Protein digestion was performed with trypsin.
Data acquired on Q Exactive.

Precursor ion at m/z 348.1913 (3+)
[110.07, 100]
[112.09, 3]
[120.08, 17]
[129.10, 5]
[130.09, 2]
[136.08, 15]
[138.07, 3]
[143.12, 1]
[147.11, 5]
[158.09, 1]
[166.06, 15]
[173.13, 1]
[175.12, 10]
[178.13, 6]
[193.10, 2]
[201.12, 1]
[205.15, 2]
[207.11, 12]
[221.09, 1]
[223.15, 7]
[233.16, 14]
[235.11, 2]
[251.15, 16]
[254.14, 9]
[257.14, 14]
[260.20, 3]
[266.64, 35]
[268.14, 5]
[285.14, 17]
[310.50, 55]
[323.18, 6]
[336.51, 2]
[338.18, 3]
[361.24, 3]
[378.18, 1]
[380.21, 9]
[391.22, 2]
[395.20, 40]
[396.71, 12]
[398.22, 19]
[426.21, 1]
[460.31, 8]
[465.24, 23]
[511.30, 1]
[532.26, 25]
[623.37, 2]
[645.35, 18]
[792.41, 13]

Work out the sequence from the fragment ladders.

With m/z 348.1913 and charge 3+, the precursor has a neutral mass of 1041.552 Da.

Reading from the C-terminal end, the y series starts at water plus a proton (19.018):
y1 175.12: +156.10 = R
y2 338.18: +163.06 = Y
y3 395.20: +57.02 = G
y4 532.26: +137.06 = H
y5 645.35: +113.09 = L/I
y6 792.41: +147.06 = F
What is left from the last y ion to MH+: 250.15 = perhaps H + L/I (order unknown)

b fragments, read from the N-terminus, starting with one proton (1.007):
b2 251.15: +250.14 = perhaps H + L/I (order unknown)
b3 398.22: +147.07 = F
b4 511.30: +113.08 = L/I

What the steps support is (250.14 Da)FLHGYR; they leave the rest open. I and L are not distinguished.

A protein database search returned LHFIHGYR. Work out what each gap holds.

250.14 = LH (calculated 250.143)
Its calculated mass is 1041.551 Da, and the precursor gives 1041.552.

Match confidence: high, 99%
Ion assignments: immonium H 110.07, immonium R-NH3 112.09, immonium F 120.08, immonium Y 136.08, y1-NH3 158.09, y1 175.12, int(GY-CO) 193.10, int(GY) 221.09, a2 223.15, b2 251.15, int(HF-CO) 257.14, y4^2 266.64, int(HF) 285.14, y7^3 310.50, y5^2 323.18, y2 338.18, y3-NH3 378.18, b3-H2O 380.21, y3 395.20, y6^2 396.71, b3 398.22, y7^2 465.24, b4 511.30, y4 532.26, y5 645.35, y6 792.41